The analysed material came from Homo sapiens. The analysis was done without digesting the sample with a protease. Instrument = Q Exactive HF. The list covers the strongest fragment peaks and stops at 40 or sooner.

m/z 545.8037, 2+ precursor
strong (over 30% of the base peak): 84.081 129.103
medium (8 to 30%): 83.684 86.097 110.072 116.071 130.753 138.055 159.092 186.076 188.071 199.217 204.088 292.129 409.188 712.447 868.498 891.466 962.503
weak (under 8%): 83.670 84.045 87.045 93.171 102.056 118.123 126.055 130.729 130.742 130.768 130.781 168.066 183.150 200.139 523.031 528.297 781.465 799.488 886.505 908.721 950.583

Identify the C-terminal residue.
W, tryptophan.

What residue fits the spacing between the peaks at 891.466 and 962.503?
A gap of 71.037 fits alanine (A), residue mass 71.037.

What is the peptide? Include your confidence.
KAKREVSSW
Estimated confidence: 0.99

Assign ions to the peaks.
84.045 is imm E-H2O | 84.081 is imm K-NH3 | 102.056 is imm E | 159.092 is imm W | 200.139 is b2 | 292.129 is y2 | 712.447 is b6 | 781.465 is b7-H2O | 868.498 is b8-H2O | 886.505 is b8 | 891.466 is y7 | 962.503 is y8

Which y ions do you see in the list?
y2, y7 and y8.

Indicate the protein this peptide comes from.
Methionine aminopeptidase 1 (METAP1, P53582), residues 59 to 67.

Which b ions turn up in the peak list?
b2, b6 and b8.